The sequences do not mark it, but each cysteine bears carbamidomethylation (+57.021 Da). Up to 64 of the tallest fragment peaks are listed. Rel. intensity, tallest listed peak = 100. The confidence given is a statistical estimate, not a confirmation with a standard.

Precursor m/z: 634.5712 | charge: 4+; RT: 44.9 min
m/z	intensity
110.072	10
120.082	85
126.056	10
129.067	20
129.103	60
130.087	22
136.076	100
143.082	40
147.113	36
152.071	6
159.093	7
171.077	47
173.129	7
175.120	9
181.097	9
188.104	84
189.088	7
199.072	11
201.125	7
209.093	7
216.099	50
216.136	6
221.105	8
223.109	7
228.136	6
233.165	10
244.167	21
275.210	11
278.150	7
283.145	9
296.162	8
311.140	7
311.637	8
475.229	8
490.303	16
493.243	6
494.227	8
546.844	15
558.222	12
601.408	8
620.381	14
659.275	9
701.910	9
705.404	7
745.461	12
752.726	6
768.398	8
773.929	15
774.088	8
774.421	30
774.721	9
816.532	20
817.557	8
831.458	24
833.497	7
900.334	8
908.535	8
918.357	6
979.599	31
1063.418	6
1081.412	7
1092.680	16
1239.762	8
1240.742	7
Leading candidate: NTPPTM[+15.9949]DTDGSYFLYSKLNVKK (secure, 99%)
Modified residues: oxidation on M6
Chemical formula: C113H175N27O37S
Cleavages seen: 11 of 21
Observed mass: 2534.256 Da
Order not fixed by the main ion series: N1-T2, P3-T8, G10-S11, S16-K17, L18-V20
Labelled peaks: y1 +K (147.113); y2 +K (275.210); y5 +LNV (601.408); y7 +SK (816.532); y8 +Y (979.599); y8^2 (490.303); y9 +L (1092.680); y9^2 (546.844); y10 +F (1239.762); y10^2 (620.381); y11^2 +Y (701.910); y13^2 +GS (773.929); y14^2 +D (831.458); b2 +NT (216.099); y1-18 (129.103); y1-17 (130.087); b2-17 (199.072); b5-18 (493.243); b5-17 (494.227); a2 (188.104); int(SK) (216.136); int(LN) (228.136); int(TPP-18) (278.150); int(YF-28) (283.145); int(TPP) (296.162); int(YF) (311.140); int(PPTM[+15.9949]D) (558.222); int(PPTM[+15.9949]DT) (659.275); F immonium (120.082); Y immonium (136.076)

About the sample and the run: The sample analysed here came from Homo sapiens. Digest: trypsin. Peptides were fragmented with HCD and the spectra were recorded on Q Exactive.